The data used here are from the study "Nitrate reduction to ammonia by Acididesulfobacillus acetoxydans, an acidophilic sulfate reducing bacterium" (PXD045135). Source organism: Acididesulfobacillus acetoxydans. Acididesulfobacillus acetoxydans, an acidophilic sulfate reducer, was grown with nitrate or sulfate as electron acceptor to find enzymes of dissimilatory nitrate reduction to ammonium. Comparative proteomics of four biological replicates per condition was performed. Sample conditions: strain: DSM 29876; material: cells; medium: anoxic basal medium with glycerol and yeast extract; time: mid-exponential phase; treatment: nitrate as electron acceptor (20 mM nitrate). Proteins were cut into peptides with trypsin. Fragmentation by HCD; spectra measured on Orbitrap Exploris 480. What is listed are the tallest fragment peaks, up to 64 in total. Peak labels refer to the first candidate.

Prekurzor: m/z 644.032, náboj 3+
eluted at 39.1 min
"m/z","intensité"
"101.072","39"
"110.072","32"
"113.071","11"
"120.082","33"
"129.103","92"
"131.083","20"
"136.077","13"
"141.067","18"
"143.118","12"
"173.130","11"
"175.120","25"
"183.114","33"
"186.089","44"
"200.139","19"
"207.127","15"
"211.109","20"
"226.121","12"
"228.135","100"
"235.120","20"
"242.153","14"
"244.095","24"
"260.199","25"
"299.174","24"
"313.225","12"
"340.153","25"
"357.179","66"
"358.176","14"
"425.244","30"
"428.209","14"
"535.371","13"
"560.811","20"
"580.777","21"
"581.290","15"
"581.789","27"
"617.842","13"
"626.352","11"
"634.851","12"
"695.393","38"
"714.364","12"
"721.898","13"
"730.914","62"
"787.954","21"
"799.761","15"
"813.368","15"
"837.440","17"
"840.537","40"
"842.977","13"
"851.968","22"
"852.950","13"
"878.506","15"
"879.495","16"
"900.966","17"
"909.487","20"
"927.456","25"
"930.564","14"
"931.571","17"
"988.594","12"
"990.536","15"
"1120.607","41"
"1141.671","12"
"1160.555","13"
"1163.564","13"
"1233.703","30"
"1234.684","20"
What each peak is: y2 +KI (260.199) | y4 +KF (535.371) | y7 +EVD (878.506) | y9 +NQ (1120.607) | y9^2+ (560.811) | y10 +L (1233.703) | y12^2+ +GV (695.393) | y13^2+ +A (730.914) | y15^2+ +EL (851.968) | b2 +LN (228.135) | b3 +E (357.179) | y13-H2O^2+ (721.898) | y15-H2O^2+ (842.977) | b2-NH3 (211.109) | b3-NH3 (340.153) | b6-NH3 (581.290) | a2 (200.139) | internal LAG (242.153) | immonium Q (101.072) | immonium F (120.082)
Best hit: LNELAGVLNQEVDKFKI (prob. 0.99)
Explained intensity: 41%; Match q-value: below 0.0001; Organism: Acididesulfobacillus acetoxydans